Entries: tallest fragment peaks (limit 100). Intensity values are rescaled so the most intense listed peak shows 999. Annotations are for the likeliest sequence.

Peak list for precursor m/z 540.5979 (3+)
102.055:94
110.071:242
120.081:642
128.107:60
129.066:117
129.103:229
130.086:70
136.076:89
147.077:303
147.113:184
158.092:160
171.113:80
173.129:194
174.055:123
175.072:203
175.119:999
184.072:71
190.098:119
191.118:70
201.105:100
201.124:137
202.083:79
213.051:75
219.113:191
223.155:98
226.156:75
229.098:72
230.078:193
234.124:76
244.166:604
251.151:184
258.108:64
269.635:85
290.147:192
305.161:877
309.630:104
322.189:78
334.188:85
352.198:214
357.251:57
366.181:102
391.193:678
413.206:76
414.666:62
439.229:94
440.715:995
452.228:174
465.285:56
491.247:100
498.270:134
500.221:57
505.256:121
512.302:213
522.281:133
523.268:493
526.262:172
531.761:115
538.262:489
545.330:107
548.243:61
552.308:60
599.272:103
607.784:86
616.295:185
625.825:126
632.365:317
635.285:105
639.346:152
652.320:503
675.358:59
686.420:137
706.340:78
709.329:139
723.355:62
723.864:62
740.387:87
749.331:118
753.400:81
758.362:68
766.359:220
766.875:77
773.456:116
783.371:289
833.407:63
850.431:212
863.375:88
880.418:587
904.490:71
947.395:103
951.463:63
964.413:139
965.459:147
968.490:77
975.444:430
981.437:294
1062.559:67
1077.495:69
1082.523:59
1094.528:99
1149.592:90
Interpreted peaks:
y1: 175.119
y2: 290.147
y3: 391.193
y4: 538.262
y4(2+): 269.635
y6: 709.329
y7: 766.359
y9: 981.437
y10: 1094.528
y11(2+): 616.295
y13(2+): 723.355
y14(2+): 766.875
b2: 175.072
b5: 526.262
b6: 639.346
b7: 740.387
b10: 968.490
b11: 1082.523
y1-NH3: 158.092
y5-NH3: 635.285
y7-NH3: 749.331
y8-NH3: 863.375
y9-NH3: 964.413
y10-NH3: 1077.495
y11-NH3(2+): 607.784
y14-NH3(2+): 758.362
b3-H2O: 258.108
b10-NH3: 951.463
a2: 147.077
a5: 498.270
int TLH-H2O: 334.188
int TLH: 352.198
int STLH: 439.229
int TLHI: 465.285
imm(H): 110.071
imm(F): 120.081
Putative peptide: SSTLHITNGGNFTDR
Confidence: 99%
Modifications: none | Calculated mass: 1618.7699 Da | Share of listed intensity explained: 39% | Backbone bonds with an ion: 13 of 14 | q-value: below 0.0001 | Source protein: DUF1835 domain-containing protein (Celly_2925, F0RC78) | Location: 2-16 | Species: Cellulophaga lytica | Stretches of unproven order: T3-L4

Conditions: Species in the dataset: Cellulophaga lytica and Pseudosulfitobacter pseudonitzschiae. Experimental condition: material: cells from agar colonies; medium: RMAR agar (1.2% agar). Digestion: trypsin. These are HCD spectra acquired on Orbitrap Exploris 480.